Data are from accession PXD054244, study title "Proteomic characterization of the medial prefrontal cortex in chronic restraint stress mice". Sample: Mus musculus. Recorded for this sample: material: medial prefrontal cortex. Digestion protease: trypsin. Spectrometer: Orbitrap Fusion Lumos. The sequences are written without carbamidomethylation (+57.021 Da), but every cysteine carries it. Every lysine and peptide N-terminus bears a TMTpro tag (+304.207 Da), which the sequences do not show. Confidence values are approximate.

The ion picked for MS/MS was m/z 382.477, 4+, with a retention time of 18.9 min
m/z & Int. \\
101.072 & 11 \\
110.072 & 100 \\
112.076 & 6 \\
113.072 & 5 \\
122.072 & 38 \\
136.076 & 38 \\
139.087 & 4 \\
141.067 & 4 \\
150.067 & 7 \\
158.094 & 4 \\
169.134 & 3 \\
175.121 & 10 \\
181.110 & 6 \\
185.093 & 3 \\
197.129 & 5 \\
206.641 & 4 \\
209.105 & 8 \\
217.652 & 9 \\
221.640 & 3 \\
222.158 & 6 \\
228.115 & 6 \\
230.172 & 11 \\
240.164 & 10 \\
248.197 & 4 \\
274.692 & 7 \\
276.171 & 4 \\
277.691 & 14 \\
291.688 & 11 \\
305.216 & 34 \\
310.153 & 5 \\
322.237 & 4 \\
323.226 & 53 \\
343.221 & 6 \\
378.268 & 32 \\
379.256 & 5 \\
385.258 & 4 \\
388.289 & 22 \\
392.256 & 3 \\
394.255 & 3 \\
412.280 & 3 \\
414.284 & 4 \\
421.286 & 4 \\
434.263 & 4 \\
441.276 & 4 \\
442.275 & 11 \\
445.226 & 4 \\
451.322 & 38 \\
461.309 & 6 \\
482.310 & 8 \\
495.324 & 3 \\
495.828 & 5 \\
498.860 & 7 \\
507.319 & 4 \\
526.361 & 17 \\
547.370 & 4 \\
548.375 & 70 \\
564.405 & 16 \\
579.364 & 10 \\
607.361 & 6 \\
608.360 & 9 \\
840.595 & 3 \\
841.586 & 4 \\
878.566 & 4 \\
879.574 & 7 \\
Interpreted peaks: 451.32 (y(1)) | 548.38 (y(2)) | 274.69 (y(2)(2+)) | 343.22 (y(3)(2+)) | 217.65 (y(1)-NH3(2+)) | 378.27 (a(1)) | 310.15 (int TAH) | 110.07 (immonium H) | 136.08 (immonium Y) | 305.22 (tag ion)
Best hit: TTYTAHPK
Chance of being right: 95%
Other possibilities: nothing close
Theoretical neutral mass: 1525.8750 Da; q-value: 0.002; Precursor neutral mass: 1525.879 Da; Order taken from the database: T1-A5